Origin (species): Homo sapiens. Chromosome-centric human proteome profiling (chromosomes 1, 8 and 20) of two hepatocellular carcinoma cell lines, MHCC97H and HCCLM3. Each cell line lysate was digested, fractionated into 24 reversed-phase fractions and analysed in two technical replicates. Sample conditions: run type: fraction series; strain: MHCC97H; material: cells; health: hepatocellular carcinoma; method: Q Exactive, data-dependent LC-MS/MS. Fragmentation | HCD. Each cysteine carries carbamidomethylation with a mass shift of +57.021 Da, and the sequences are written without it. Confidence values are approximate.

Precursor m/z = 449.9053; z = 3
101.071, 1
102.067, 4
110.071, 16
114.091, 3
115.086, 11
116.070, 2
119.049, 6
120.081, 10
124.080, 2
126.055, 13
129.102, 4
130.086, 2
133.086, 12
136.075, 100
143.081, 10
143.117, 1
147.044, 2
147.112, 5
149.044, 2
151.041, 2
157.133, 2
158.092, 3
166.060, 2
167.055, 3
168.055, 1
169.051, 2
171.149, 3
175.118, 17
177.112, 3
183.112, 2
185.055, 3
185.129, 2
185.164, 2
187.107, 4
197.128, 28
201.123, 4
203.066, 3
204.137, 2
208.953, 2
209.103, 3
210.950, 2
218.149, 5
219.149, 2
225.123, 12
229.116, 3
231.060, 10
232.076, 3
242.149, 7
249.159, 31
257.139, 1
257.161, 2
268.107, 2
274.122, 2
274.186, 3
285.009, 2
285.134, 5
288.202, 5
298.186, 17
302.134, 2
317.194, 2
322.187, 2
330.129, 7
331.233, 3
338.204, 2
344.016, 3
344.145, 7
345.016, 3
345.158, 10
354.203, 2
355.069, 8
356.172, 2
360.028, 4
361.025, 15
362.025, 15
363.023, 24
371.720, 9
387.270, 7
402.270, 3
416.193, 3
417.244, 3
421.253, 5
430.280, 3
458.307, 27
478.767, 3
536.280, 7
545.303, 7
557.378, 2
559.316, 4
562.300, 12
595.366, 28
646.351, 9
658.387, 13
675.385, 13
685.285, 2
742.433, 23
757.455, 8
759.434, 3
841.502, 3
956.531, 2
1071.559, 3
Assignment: YIDDVFHALVR
Confidence: confident, 99%
Mass error: -3.1 ppm | Matched intensity: 51% | Bond coverage: 9 of 10 | From protein: GTP-binding protein Rit1 (RIT1, Q92963) | Protein positions: 170-180 | Precursor neutral mass: 1346.694 Da
Fragment ions:
110.071: H immonium
120.081: F immonium
136.075: Y immonium
157.133: internal-AL-28
158.092: y1-17
175.118: y1
185.129: internal-AL
201.123: internal-ID-28
203.066: internal-DD-28
209.103: internal-HA
229.116: internal-ID
231.060: internal-DD
249.159: a2
257.139: internal-FH-28
257.161: y2-17
274.186: y2
285.134: internal-FH
298.186: y5^2+
322.187: internal-HAL
330.129: internal-DDV
344.145: internal-IDD
356.172: internal-FHA
371.720: y6^2+
387.270: y3
421.253: y7^2+
458.307: y4
478.767: y8^2+
536.280: y9^2+
595.366: y5
742.433: y6
841.502: y7
956.531: y8
1071.559: y9